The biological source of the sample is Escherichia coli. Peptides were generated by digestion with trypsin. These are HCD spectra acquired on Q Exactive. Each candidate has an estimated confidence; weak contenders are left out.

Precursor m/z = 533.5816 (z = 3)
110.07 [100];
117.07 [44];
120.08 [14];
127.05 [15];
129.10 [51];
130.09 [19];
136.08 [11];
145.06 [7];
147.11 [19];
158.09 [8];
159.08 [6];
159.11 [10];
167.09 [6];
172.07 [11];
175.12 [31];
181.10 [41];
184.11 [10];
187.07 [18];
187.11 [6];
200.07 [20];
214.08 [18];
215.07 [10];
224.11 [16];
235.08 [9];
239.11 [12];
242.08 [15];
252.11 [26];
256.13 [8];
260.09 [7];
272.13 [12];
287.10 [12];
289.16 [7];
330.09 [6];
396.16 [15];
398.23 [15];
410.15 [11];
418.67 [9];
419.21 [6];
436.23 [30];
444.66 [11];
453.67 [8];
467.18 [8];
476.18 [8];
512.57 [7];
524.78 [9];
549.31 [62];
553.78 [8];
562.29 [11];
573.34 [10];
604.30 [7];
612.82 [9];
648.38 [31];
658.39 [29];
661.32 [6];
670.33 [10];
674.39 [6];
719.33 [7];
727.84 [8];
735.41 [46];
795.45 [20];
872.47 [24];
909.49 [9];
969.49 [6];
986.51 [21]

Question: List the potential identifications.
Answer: [Carbamidomethyl]-SDDTHNHSVLFNR
Confidence in the match: high

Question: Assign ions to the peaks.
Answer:
y1 175.12
y2 289.16
y3 436.23
y4 549.31
y5 648.38
y6 735.41
y7 872.47
y8 986.51
y9++ 562.29
y10++ 612.82
y11++ 670.33
y12++ 727.84
b1 145.06
b2 260.09
b8++ 476.18
y1-NH3 158.09
y2-NH3 272.13
y3-NH3 419.21
y8-NH3 969.49
y9-NH3++ 553.78
y10-NH3++ 604.30
y11-H2O++ 661.32
y12-NH3++ 719.33
b2-H2O 242.08
b8-H2O++ 467.18
a1 117.07
int SV-CO 159.11
int SV 187.11
int HN-CO 224.11
int TH 239.11
int HN 252.11
immonium H 110.07
immonium F 120.08